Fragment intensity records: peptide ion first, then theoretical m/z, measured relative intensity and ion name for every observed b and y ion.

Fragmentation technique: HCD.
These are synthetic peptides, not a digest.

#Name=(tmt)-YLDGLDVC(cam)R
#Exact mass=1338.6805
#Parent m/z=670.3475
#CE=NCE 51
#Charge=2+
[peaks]
    mz[175.119] = 100 <y1>
    mz[335.150] = 20 <y2>
    mz[393.234] = 65 <b1>
    mz[434.218] = 58 <y3>
    mz[506.318] = 20 <b2>
    mz[621.345] = 63 <b3>
    mz[678.366] = 44 <b4>
    mz[719.350] = 17 <y6>
    mz[791.450] = 4 <b5>
    mz[906.477] = 10 <b6>

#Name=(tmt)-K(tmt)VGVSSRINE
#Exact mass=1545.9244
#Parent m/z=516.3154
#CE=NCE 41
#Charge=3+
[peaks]
    mz[148.060] = 13 <y1>
    mz[262.103] = 24 <y2>
    mz[294.218] = 53 <b1^2>
    mz[343.752] = 18 <b2^2>
    mz[372.263] = 62 <b3^2>
    mz[421.797] = 60 <b4^2>
    mz[465.313] = 60 <b5^2>
    mz[508.829] = 76 <b6^2>
    mz[531.289] = 7 <y4>
    mz[586.879] = 13 <b7^2>
    mz[587.428] = 16 <b1>
    mz[618.321] = 16 <y5>
    mz[705.353] = 53 <y6>
    mz[743.518] = 9 <b3>
    mz[804.421] = 16 <y7>
    mz[842.586] = 7 <b4>
    mz[861.442] = 100 <y8>
    mz[960.511] = 96 <y9>
    mz[1016.650] = 7 <b6>

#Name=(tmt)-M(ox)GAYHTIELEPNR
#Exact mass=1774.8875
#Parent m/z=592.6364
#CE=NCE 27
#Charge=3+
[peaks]
    mz[175.119] = 10 <y1>
    mz[386.215] = 47 <y3>
    mz[403.197] = 68 <b5^2>
    mz[453.721] = 86 <b6^2>
    mz[505.264] = 10 <b3>
    mz[510.263] = 12 <b7^2>
    mz[515.257] = 24 <y4>
    mz[554.791] = 12 <y9^2>
    mz[574.784] = 54 <b8^2>
    mz[628.341] = 51 <y5>
    mz[631.326] = 12 <b9^2>
    mz[668.328] = 46 <b4>
    mz[695.847] = 20 <b10^2>
    mz[700.352] = 3 <y12^2>
    mz[757.384] = 100 <y6>
    mz[801.395] = 3 <b12^2>
    mz[805.386] = 12 <b5>
    mz[870.468] = 75 <y7>
    mz[971.516] = 66 <y8>

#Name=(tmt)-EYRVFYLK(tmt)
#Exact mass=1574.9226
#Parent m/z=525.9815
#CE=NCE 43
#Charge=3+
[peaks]
    mz[339.692] = 56 <b3^2>
    mz[359.213] = 65 <b1>
    mz[376.276] = 100 <y1>
    mz[389.226] = 6 <b4^2>
    mz[462.761] = 9 <b5^2>
    mz[489.360] = 68 <y2>
    mz[522.276] = 23 <b2>
    mz[527.834] = 3 <y6^2>
    mz[544.292] = 10 <b6^2>
    mz[600.834] = 4 <b7^2>
    mz[609.366] = 28 <y7^2>
    mz[652.423] = 35 <y3>
    mz[678.377] = 3 <b3>
    mz[777.446] = 1 <b4>
    mz[799.492] = 19 <y4>
    mz[898.560] = 7 <y5>
    mz[924.514] = 2 <b5>
    mz[1087.577] = 2 <b6>
    mz[1200.661] = 1 <b7>

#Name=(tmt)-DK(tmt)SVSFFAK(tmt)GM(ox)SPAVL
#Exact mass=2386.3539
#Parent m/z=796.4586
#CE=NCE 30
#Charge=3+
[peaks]
    mz[132.102] = 13 <y1>
    mz[231.170] = 52 <y2>
    mz[345.197] = 39 <b1>
    mz[351.731] = 9 <b2^2>
    mz[395.247] = 17 <b3^2>
    mz[399.260] = 61 <y4>
    mz[444.781] = 65 <b4^2>
    mz[486.292] = 13 <y5>
    mz[488.297] = 65 <b5^2>
    mz[561.832] = 74 <b6^2>
    mz[635.366] = 100 <b7^2>
    mz[670.884] = 52 <b8^2>
    mz[702.455] = 4 <b2>
    mz[799.944] = 4 <y13^2>
    mz[849.513] = 70 <b9^2>
    mz[878.024] = 39 <b10^2>
    mz[888.555] = 13 <b4>
    mz[951.542] = 35 <b11^2>
    mz[975.588] = 9 <b5>
    mz[995.058] = 48 <b12^2>
    mz[1047.607] = 48 <y8>
    mz[1079.103] = 35 <b14^2>
    mz[1118.644] = 9 <y9>
    mz[1122.656] = 9 <b6>
    mz[1265.713] = 4 <y10>
    mz[1269.724] = 4 <b7>
    mz[1499.813] = 4 <y12>